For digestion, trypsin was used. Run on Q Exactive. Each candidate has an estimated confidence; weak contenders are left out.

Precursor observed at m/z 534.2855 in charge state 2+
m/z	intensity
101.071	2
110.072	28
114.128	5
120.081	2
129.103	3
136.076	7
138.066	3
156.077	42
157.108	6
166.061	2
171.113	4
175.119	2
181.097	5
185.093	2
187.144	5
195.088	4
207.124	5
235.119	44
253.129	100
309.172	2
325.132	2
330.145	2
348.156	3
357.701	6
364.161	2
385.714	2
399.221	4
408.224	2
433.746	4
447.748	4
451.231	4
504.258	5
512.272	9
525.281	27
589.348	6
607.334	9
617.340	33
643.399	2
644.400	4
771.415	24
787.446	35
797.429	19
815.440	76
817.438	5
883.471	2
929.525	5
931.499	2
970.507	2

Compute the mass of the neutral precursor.
Subtract 1.00728 from the m/z and multiply the result by 2: 1066.556 Da.

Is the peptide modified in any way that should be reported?
No.

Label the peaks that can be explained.
156.077 y1, 253.129 y2, 451.231 y4, 504.258 b4, 617.340 b5, 309.172 b5++, 357.701 b6++, 815.440 b7, 408.224 b7++, 138.066 y1-H2O, 235.119 y2-H2O, 797.429 b7-H2O, 399.221 b7-H2O++, 447.748 b8-H2O++, 589.348 a5, 787.446 a7, 525.281 precursor-H2O++, 185.093 int PS, 330.145 int PSY-H2O, 348.156 int PSY, 110.072 Imm-H, 136.076 Imm-Y

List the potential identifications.
1) RPSYLPTPH, 98%

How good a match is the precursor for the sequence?
The deviation from the calculated m/z of 534.2853 is +0.4 ppm.

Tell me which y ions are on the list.
y1, y2 and y4.